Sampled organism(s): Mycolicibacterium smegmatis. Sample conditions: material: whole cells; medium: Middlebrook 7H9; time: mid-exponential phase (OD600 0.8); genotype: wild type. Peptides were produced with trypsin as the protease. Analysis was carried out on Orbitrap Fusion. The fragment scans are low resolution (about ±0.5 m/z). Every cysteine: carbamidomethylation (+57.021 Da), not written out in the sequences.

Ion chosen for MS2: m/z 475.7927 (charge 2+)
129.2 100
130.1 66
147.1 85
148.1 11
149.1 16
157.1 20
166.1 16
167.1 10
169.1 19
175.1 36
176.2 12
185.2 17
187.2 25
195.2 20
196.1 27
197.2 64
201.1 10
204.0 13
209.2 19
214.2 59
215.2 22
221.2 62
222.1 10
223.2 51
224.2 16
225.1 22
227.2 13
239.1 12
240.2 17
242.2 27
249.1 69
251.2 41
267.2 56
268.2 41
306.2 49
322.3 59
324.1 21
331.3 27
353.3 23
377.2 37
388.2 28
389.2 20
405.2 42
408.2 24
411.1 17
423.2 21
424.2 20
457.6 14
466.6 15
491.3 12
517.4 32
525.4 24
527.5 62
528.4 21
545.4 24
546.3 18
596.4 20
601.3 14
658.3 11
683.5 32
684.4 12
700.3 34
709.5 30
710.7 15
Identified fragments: 147.1 is y(1) +K; 388.2 is y(3) +LQ; 525.4 is y(4) +H; 596.4 is y(5) +A; 709.5 is y(6) +L; 242.2 is b(2) +QI; 129.2 is y(1)-18; 225.1 is b(2)-17; 408.2 is b(4)-18; 545.4 is b(5)-18; 658.3 is b(6)-18; 214.2 is a(2)
Top hit: QILAHLQK (secure, 99%)
Mods: none
Theoretical neutral mass: 949.5709 Da
Precursor mass error: -0.1 ppm
Share of listed intensity explained: 24%
Bond coverage: 5 of 7